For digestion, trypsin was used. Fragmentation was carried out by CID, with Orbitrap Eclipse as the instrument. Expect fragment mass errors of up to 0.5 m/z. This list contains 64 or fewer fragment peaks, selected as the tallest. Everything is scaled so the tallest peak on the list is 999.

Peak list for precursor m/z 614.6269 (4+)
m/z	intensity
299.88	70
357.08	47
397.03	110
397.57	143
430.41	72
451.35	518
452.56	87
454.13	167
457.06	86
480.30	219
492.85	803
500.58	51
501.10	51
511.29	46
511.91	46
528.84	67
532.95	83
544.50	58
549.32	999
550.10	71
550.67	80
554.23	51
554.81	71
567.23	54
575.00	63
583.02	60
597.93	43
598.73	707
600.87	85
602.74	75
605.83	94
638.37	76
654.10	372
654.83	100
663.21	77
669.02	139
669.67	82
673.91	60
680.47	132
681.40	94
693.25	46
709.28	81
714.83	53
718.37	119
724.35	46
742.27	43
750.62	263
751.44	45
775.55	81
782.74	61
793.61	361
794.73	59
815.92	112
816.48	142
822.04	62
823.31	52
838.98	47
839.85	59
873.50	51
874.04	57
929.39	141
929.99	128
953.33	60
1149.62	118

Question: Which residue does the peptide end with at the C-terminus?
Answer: Lysine, written K.

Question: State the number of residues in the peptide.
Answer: 16 residues long.

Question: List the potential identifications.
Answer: {"(+304.21)-VYIILDQPVTALNLFK(+304.21)": "99%"}

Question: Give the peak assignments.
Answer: y1 451.35, y2 598.73, y2^2 299.88, y8^2 605.83, y9^2 654.10, y10^2 718.37, b2 567.23, b3 680.47, b4 793.61, b4^2 397.57, b5^2 454.13, b7 1149.62, b12^2 816.48, b14^2 929.39, b2-H2O 549.32, b11-H2O^2 750.62, y11^2 or b4-H2O 775.55, b4 13C 794.73